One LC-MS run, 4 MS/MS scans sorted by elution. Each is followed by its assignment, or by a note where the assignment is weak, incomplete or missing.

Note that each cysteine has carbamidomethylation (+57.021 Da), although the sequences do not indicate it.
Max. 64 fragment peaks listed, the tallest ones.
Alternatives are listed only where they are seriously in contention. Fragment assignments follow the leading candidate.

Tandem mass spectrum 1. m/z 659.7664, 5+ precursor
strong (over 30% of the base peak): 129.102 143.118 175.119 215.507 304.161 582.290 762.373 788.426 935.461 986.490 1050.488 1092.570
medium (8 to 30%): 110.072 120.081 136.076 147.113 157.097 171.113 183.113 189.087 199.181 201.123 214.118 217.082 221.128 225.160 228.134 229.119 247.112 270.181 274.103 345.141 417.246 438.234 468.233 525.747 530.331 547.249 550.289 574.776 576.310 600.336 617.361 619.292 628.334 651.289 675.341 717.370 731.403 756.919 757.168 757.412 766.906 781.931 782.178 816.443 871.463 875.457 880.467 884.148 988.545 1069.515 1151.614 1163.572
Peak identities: [(110.07, "imm(H)"), (136.08, "imm(Y)"), (143.12, "a(2)"), (171.11, "b(2)"), (175.12, "y(1)"), (270.18, "b(3)"), (438.23, "y(8)++"), (547.25, "y(5)"), (576.31, "y(10)++"), (675.34, "y(6)"), (762.37, "y(7)"), (875.46, "y(8)"), (884.15, "y(24)+++"), (988.55, "y(9)"), (1151.61, "y(10)")]
Putative IDs: {"GLVM[+15.9949]VKPGSIKPHQKVEAQVYILSKEEGGR isolated at M+1": "moderate", "GLVMVKP[+15.9949]GSIKPHQKVEAQVYILSKEEGGR isolated at M+1": "very low"}

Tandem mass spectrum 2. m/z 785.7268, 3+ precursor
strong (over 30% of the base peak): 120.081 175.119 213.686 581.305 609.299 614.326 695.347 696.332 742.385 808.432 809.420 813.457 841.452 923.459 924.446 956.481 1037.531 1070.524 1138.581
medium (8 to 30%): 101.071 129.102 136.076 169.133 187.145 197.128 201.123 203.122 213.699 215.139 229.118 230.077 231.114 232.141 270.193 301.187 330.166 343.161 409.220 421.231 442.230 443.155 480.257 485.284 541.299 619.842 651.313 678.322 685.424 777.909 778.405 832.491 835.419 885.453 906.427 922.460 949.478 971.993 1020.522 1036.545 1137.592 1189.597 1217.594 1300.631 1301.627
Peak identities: [(101.07, "imm(Q)"), (120.08, "imm(F)"), (136.08, "imm(Y)"), (175.12, "y(1)"), (187.15, "int. TL-CO"), (197.13, "int. TL-H2O"), (201.12, "int. LS"), (215.14, "int. TL"), (229.12, "int. LD"), (230.08, "int. DN"), (270.19, "b(2)"), (330.17, "int. TLD"), (343.16, "int. QVD"), (409.22, "y(3)"), (421.23, "b(7)++"), (480.26, "y(4)"), (485.28, "b(4)"), (581.31, "y(5)"), (609.30, "b(10)++"), (614.33, "b(5)"), (651.31, "b(11)-NH3++"), (678.32, "y(6)-NH3"), (695.35, "y(6)"), (742.39, "b(6)"), (808.43, "y(7)"), (813.46, "a(7)"), (841.45, "b(7)"), (906.43, "y(8)-NH3"), (923.46, "y(8)"), (956.48, "b(8)"), (1036.55, "y(9)"), (1070.52, "b(9)"), (1137.59, "y(10)"), (1189.60, "a(10)"), (1217.59, "b(10)"), (1300.63, "b(11)-H2O"), (1301.63, "b(11)-H2O isotope")]
Putative IDs: {"RLSQEQVDNFTLDINTAYAR isolated at M+1": "low", "RLSQEQVDNFTLDIN[+0.9840]TAYAR": "very low"}

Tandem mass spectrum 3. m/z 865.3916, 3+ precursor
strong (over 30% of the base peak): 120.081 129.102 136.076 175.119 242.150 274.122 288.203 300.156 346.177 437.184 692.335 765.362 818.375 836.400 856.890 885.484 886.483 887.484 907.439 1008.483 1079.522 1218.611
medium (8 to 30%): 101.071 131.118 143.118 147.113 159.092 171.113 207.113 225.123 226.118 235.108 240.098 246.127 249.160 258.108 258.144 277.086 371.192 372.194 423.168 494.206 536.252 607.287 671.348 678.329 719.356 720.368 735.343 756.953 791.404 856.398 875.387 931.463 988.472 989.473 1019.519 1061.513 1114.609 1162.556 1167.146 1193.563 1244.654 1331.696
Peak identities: [(101.07, "imm(Q)"), (120.08, "imm(F)"), (129.10, "y(1)-H2O"), (136.08, "imm(Y)"), (147.11, "y(1)"), (246.13, "a(2)"), (258.14, "y(2)-H2O"), (274.12, "b(2)"), (300.16, "int. ALD"), (423.17, "int. CYV"), (437.18, "b(3)"), (494.21, "int. CYVA"), (536.25, "b(4)"), (607.29, "b(5)"), (678.33, "y(6)"), (720.37, "b(6)"), (765.36, "y(7)"), (836.40, "y(8)"), (907.44, "y(9)"), (1008.48, "y(10)"), (1061.51, "y(11)-H2O"), (1079.52, "y(11)"), (1162.56, "y(12)-CH4SO")]
Putative IDs: {"LCYVALDFEQEM[+15.9949]ATAASSSS[+27.9949]LEK": "very low", "LCYVALDFEQEM[+15.9949]ATAASS[+27.9949]SSLEK": "very low", "LCYVALDFEQEM[+15.9949]ATAASSS[+27.9949]SLEK": "very low"}

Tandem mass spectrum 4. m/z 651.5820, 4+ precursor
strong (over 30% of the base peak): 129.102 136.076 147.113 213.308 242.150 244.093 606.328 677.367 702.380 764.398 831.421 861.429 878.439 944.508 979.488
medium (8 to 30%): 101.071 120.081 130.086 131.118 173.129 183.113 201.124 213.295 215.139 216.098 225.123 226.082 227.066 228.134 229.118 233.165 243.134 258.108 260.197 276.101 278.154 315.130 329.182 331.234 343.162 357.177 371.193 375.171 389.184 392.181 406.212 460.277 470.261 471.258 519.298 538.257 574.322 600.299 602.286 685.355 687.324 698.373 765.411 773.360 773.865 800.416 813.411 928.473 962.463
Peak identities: [(101.07, "imm(Q)"), (129.10, "y(1)-H2O"), (130.09, "y(1)-NH3"), (147.11, "y(1)"), (260.20, "y(2)"), (315.13, "int. NEA"), (329.18, "int. SLQ"), (331.23, "y(3)"), (343.16, "int. VQD"), (357.18, "int. QDI"), (371.19, "int. LEQ"), (375.17, "int. M[+15.9949]QV"), (389.18, "int. LQM[+15.9949]"), (460.28, "y(4)"), (470.26, "int. QDIL"), (471.26, "b(4)"), (538.26, "b(9)++"), (574.32, "y(5)"), (600.30, "b(5)"), (602.29, "b(10)++"), (685.36, "y(6)-NH3"), (687.32, "b(6)"), (702.38, "y(6)"), (764.40, "y(13)++"), (773.36, "b(13)++"), (773.87, "b(13)++ isotope"), (800.42, "b(7)"), (813.41, "y(7)-H2O"), (831.42, "y(7)"), (928.47, "b(8)"), (944.51, "y(8)")]
Putative IDs: {"VNKEESLQM[+15.9949]QVQDILEQNEALK isolated at M+1": "very high"}

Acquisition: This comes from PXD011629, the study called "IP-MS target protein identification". Sample conditions: material: SDS-PAGE gel band of immunoprecipitate; treatment: immunoprecipitation with monoclonal antibody; extract: antibody pull-down, in-gel digest. Digestion of the proteins employed trypsin. Fragmentation technique: HCD.